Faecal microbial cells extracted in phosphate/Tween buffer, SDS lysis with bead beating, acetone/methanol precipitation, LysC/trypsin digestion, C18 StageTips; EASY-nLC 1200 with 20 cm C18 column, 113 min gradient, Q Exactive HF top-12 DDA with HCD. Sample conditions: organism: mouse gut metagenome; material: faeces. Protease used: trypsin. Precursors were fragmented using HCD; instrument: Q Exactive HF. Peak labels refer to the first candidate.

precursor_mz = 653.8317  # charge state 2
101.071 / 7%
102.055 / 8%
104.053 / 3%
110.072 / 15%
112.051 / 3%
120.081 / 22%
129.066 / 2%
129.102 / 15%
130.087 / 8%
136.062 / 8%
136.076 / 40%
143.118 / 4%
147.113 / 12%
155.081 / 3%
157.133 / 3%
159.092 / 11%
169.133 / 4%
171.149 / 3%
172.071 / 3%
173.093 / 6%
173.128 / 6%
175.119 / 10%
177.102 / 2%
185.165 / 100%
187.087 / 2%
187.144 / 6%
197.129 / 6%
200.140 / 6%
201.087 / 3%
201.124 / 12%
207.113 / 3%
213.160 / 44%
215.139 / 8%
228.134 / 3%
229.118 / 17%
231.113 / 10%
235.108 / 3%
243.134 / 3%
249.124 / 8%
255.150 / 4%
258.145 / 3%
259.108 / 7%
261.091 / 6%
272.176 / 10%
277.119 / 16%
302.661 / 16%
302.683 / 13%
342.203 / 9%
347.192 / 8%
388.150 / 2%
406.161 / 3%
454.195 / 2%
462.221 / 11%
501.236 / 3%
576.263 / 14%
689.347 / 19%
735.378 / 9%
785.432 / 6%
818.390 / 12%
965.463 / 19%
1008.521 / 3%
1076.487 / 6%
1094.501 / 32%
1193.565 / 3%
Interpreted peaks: y1 147.11; y3 347.19; y4 462.22; y5 576.26; y6 689.35; y7 818.39; y8 965.46; y9 1094.50; y10 1193.57; b2 213.16; b3 342.20; y1-H2O 129.10; y1-NH3 130.09; y2-H2O 258.15; y9-H2O 1076.49; a2 185.17; int(AE-CO) 173.09; int(LN-CO) 200.14; int(AE) 201.09; int(VE-CO) 201.12; int(EL-CO) 215.14; int(LN) 228.13; int(VE) 229.12; int(EL) 243.13; int(EF-CO) 249.12; int(EF-H2O) 259.11; int(EF) 277.12; int(EFE-H2O) 388.15; int(EFE) 406.16; imm(E) 102.06; imm(F) 120.08
Candidates:
1. IVEFELNDAEK (prob. 0.99)
Molecular formula: C58H91N13O21
Calculated mass: 1305.6452 Da
Cleavages seen: 9 of 10
Observed mass: 1305.649 Da